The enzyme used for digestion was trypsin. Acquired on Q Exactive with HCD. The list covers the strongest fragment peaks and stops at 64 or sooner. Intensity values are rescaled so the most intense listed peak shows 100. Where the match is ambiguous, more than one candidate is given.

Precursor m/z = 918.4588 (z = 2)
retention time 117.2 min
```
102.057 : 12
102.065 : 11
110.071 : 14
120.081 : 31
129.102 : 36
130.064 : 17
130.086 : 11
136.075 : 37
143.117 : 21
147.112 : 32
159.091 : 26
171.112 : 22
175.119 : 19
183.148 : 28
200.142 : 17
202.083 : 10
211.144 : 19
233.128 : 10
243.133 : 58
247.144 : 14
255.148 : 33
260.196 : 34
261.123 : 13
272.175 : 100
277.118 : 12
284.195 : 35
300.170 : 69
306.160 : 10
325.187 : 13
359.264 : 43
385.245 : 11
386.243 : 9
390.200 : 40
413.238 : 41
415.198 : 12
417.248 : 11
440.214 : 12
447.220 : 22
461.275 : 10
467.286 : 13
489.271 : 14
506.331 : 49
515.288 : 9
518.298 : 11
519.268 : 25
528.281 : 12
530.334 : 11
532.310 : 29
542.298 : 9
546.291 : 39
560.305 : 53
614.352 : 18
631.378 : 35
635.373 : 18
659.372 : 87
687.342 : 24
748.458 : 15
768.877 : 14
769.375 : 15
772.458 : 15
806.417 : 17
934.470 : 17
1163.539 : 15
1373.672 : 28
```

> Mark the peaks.
175.119 is y1 | 306.160 is y2 | 519.268 is y5 | 806.417 is y8 | 934.470 is y9 | 1163.539 is y11 | 1373.672 is y13 | 687.342 is y13++ | 768.877 is y14++ | 300.170 is b2 | 272.175 is a2 | 325.187 is PLN internal | 440.214 is PLND internal | 136.075 is immonium Y | 159.091 is immonium W | 769.375 is y14++ M+1

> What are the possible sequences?
WLYPLNDQSTVGGVMR (almost certain, 99%)

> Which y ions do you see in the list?
y1, y2, y5, y8, y9, y11, y13 and y14.

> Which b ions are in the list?
b2.

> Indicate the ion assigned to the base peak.
That peak, m/z 272.175, is a2: the first 2 residues (WL), charge 1+, minus CO.

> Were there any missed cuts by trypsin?
None present.